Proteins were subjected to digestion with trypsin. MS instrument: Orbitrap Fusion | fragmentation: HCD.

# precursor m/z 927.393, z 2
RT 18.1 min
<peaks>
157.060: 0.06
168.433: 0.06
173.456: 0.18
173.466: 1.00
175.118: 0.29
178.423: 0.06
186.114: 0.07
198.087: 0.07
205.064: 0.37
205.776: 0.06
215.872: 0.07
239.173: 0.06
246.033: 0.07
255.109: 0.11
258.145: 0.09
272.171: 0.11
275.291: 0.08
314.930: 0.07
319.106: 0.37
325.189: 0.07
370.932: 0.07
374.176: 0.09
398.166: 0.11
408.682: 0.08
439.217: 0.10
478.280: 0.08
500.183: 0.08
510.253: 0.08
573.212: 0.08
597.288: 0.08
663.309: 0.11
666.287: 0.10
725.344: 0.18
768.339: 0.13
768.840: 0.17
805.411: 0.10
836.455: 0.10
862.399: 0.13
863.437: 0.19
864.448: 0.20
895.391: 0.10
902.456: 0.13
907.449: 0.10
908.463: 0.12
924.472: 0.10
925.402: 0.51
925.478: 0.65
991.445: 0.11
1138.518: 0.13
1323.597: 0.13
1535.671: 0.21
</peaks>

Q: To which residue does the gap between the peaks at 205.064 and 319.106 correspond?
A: Peak-to-peak difference 114.042; matches asparagine (N), residue mass 114.043.

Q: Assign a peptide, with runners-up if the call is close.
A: M(ox)GNPDGQFEHGASAYEK (99%)

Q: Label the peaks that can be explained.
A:
- y3, 439.217
- y4, 510.253
- y5, 597.288
- y7, 725.344
- y8, 862.399
- y9, 991.445
- y10, 1138.518
- y12, 1323.597
- y14, 1535.671
- y14(2+), 768.339
- b2, 205.064
- b3, 319.106
- y2-H2O, 258.145
- b3-CH4SO, 255.109
- parent-CH4SO(2+), 895.391
- internal PDGQ, 398.166
- y14(2+) 13C, 768.840

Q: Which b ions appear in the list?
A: b2 and b3.

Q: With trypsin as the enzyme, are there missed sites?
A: No site was missed.

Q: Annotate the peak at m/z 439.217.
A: m/z 439.217 corresponds to y3, i.e. the last 3 residues (YEK), charge 1+.

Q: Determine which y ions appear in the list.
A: y3, y4, y5, y7, y8, y9, y10, y12 and y14.